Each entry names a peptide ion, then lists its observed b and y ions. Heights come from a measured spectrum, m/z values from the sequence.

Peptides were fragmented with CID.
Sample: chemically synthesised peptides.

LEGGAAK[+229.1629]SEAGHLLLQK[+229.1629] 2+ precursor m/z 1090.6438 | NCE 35
376.276	72 "y(1)"
428.214	2 "b(5)"
472.274	5 "b(8)^2+"
499.251	2 "b(6)"
554.856	1 "y(8)^2+"
572.314	4 "b(10)^2+"
600.825	6 "b(11)^2+"
617.418	100 "y(3)"
619.377	10 "y(9)^2+"
669.354	95 "b(12)^2+"
725.896	2 "b(13)^2+"
730.502	48 "y(4)"
782.438	8 "b(14)^2+"
841.522	2 "y(11)^2+"
843.586	50 "y(5)"
856.509	6 "b(7)"
877.040	5 "y(12)^2+"
903.010	11 "b(16)^2+"
912.559	5 "y(13)^2+"
941.070	6 "y(14)^2+"
943.541	8 "b(8)"
969.580	9 "y(15)^2+"
980.645	5 "y(6)"
1034.102	15 "y(16)^2+"
1037.667	27 "y(7)"
1072.584	30 "b(9)"
1108.704	7 "y(8)"
1143.621	1 "b(10)"
1200.642	5 "b(11)"
1337.701	64 "b(12)"
1450.785	59 "b(13)"
1563.869	65 "b(14)"
1805.012	33 "b(16)"
1824.111	8 "y(13)"

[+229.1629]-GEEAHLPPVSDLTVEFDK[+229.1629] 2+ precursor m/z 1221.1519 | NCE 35
376.276	7 "y(1)"
416.234	5 "b(2)"
491.303	2 "y(2)"
545.277	18 "b(3)"
616.314	22 "b(4)"
638.371	5 "y(3)"
753.373	75 "b(5)"
767.414	8 "y(4)"
788.414	3 "b(13)^2+"
866.457	93 "b(6)"
963.510	3 "b(7)"
967.530	3 "y(6)"
1033.518	3 "b(17)^2+"
1080.614	15 "y(7)"
1159.631	3 "b(9)"
1195.641	3 "y(8)"
1282.673	6 "y(9)"
1361.690	8 "b(11)"
1381.741	2 "y(10)"
1478.794	4 "y(11)"
1575.847	100 "y(12)"
1674.890	2 "b(14)"
1688.931	8 "y(13)"
1803.933	2 "b(15)"
1825.990	2 "y(14)"
1897.027	2 "y(15)"

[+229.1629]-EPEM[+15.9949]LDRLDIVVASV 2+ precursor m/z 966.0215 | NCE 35
359.213	22 "b(1)"
375.224	2 "y(4)"
456.266	6 "b(2)"
474.292	3 "y(5)"
543.811	1 "y(10)^2+"
558.781	5 "b(7)^2+"
585.308	16 "b(3)"
587.376	5 "y(6)"
600.353	3 "y(11)^2+"
615.323	5 "b(8)^2+"
672.837	40 "b(9)^2+"
673.871	4 "y(12)^2+"
702.403	8 "y(7)"
729.379	32 "b(10)^2+"
732.344	5 "b(4)"
738.392	9 "y(13)^2+"
778.913	65 "b(11)^2+"
815.487	3 "y(8)"
828.447	100 "b(12)^2+"
845.428	3 "b(5)"
863.966	73 "b(13)^2+"
907.482	89 "b(14)^2+"
971.588	20 "y(9)"
1086.615	4 "y(10)"
1116.556	1 "b(7)"
1199.699	3 "y(11)"
1229.640	3 "b(8)"
1344.667	7 "b(9)"
1346.735	3 "y(12)"
1457.751	5 "b(10)"
1556.819	3 "b(11)"
1572.830	16 "y(14)"
1726.925	1 "b(13)"

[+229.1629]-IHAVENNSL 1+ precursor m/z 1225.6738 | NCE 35
343.254	5 "b(1)"
480.313	53 "b(2)"
551.350	69 "b(3)"
576.262	2 "y(5)"
650.419	85 "b(4)"
675.331	3 "y(6)"
746.368	4 "y(7)"
779.461	79 "b(5)"
883.427	100 "y(8)"
893.504	51 "b(6)"
1007.547	80 "b(7)"
1094.579	46 "b(8)"

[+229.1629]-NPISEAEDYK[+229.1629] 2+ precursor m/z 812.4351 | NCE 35
344.213	35 "b(1)"
376.276	10 "y(1)"
441.266	8 "b(2)"
539.339	100 "y(2)"
554.350	15 "b(3)"
640.832	3 "y(9)^2+"
641.382	9 "b(4)"
654.366	16 "y(3)"
770.425	19 "b(5)"
783.409	10 "y(4)"
841.462	10 "b(6)"
854.446	23 "y(5)"
970.504	13 "b(7)"
983.488	9 "y(6)"
1070.520	30 "y(7)"
1085.531	81 "b(8)"
1183.604	3 "y(8)"
1248.595	6 "b(9)"
1280.657	60 "y(9)"

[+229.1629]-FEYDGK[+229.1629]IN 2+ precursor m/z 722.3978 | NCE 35
330.716	4 "y(4)^2+"
377.239	14 "b(1)"
469.761	6 "y(6)^2+"
506.281	26 "b(2)"
534.282	5 "y(7)^2+"
599.829	68 "b(6)^2+"
603.403	12 "y(3)"
656.371	100 "b(7)^2+"
660.424	77 "y(4)"
669.345	21 "b(3)"
775.451	9 "y(5)"
784.371	98 "b(4)"
841.393	4 "b(5)"
938.514	19 "y(6)"
1067.557	11 "y(7)"
1198.651	1 "b(6)"

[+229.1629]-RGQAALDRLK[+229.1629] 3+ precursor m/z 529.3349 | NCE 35
286.179	1 "b(3)^2+"
321.698	1 "b(4)^2+"
323.234	100 "y(3)^2+"
357.216	4 "b(5)^2+"
376.276	41 "y(1)"
380.748	4 "y(4)^2+"
386.271	9 "b(1)"
413.758	5 "b(6)^2+"
437.290	4 "y(5)^2+"
443.293	2 "b(2)"
471.272	68 "b(7)^2+"
472.808	15 "y(6)^2+"
489.360	33 "y(2)"
508.327	14 "y(7)^2+"
549.323	25 "b(8)^2+"
571.351	3 "b(3)"
572.356	4 "y(8)^2+"
600.867	41 "y(9)^2+"
605.865	16 "b(9)^2+"
642.388	4 "b(4)"
645.461	5 "y(3)"
713.426	7 "b(5)"
826.510	3 "b(6)"
941.537	36 "b(7)"
944.609	1 "y(6)"

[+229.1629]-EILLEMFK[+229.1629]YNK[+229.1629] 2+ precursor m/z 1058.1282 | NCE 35
359.213	39 "b(1)"
376.276	33 "y(1)"
472.297	59 "b(2)"
490.319	25 "y(2)"
579.358	6 "y(5)^2+"
585.381	86 "b(3)"
644.878	35 "y(6)^2+"
653.382	54 "y(3)"
698.465	51 "b(4)"
709.399	10 "y(7)^2+"
731.941	15 "b(8)^2+"
765.941	15 "y(8)^2+"
813.472	15 "b(9)^2+"
822.483	24 "y(9)^2+"
827.508	100 "b(5)"
870.494	38 "b(10)^2+"
879.025	43 "y(10)^2+"
958.548	62 "b(6)"
1010.640	68 "y(4)"
1105.616	24 "b(7)"
1157.708	61 "y(5)"
1288.749	77 "y(6)"
1417.791	68 "y(7)"
1462.874	45 "b(8)"
1530.875	52 "y(8)"
1625.938	19 "b(9)"
1643.959	35 "y(9)"
1739.981	20 "b(10)"
1757.044	23 "y(10)"

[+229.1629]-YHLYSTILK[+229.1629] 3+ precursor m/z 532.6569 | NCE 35
301.726	1 "y(3)^2+"
322.192	4 "b(3)^2+"
376.276	37 "y(1)"
393.234	1 "b(1)"
395.765	2 "y(5)^2+"
403.724	16 "b(4)^2+"
447.240	10 "b(5)^2+"
477.297	8 "y(6)^2+"
489.360	100 "y(2)"
497.763	13 "b(6)^2+"
554.305	26 "b(7)^2+"
602.444	14 "y(3)"
610.847	28 "b(8)^2+"
643.377	7 "b(3)"
703.492	4 "y(4)"
790.524	6 "y(5)"
806.440	3 "b(4)"
893.472	1 "b(5)"

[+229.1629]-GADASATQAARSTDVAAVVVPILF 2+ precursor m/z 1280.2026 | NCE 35
473.256	6 "b(3)"
489.307	4 "y(4)"
588.376	1 "y(5)"
766.879	15 "b(14)^2+"
816.413	4 "b(15)^2+"
851.932	5 "b(16)^2+"
887.450	33 "b(17)^2+"
928.587	1 "y(9)"
936.984	60 "b(18)^2+"
986.518	94 "b(19)^2+"
1027.655	4 "y(10)"
1036.053	100 "b(20)^2+"
1084.579	4 "b(21)^2+"
1141.121	11 "b(22)^2+"
1197.663	9 "b(23)^2+"
1229.644	2 "b(11)"
1532.750	5 "b(14)"
1631.819	3 "b(15)"
1702.856	2 "b(16)"
1773.893	2 "b(17)"
1872.961	4 "b(18)"
1972.030	3 "b(19)"

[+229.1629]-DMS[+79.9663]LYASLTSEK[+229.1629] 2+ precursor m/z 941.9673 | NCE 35
376.276	2 "y(1)"
693.398	1 "y(4)"
806.482	2 "y(5)"
893.514	100 "y(6)"
919.383	2 "b(5)"
964.551	2 "y(7)"
1127.615	1 "y(8)"
1240.699	2 "y(9)"

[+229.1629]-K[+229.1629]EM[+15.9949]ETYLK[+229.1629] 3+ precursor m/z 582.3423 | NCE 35
358.739	100 "b(2)^2+"
489.360	100 "y(2)"
496.778	100 "b(4)^2+"
753.471	100 "y(4)"

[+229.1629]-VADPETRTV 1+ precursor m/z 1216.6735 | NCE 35
476.283	14 "y(4)"
515.303	2 "b(3)"
702.378	100 "y(6)"
998.547	3 "b(7)"
1099.594	2 "b(8)"

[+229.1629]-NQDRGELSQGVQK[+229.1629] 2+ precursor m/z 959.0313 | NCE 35
344.213	4 "b(1)"
376.276	22 "y(1)"
472.272	7 "b(2)"
504.334	21 "y(2)"
559.324	1 "y(8)^2+"
587.299	51 "b(3)"
587.835	9 "y(9)^2+"
603.403	6 "y(3)"
629.323	2 "b(9)^2+"
657.834	9 "b(10)^2+"
660.424	23 "y(4)"
665.886	100 "y(10)^2+"
707.368	8 "b(11)^2+"
723.399	6 "y(11)^2+"
743.400	14 "b(4)"
771.397	20 "b(12)^2+"
787.428	6 "y(12)^2+"
788.483	12 "y(5)"
800.421	5 "b(5)"
875.515	27 "y(6)"
929.464	52 "b(6)"
988.599	28 "y(7)"
1042.548	11 "b(7)"
1117.641	3 "y(8)"
1129.580	8 "b(8)"
1174.663	27 "y(9)"
1257.639	13 "b(9)"
1314.660	10 "b(10)"
1330.764	44 "y(10)"
1413.728	16 "b(11)"
1445.791	3 "y(11)"
1541.787	19 "b(12)"
1573.850	2 "y(12)"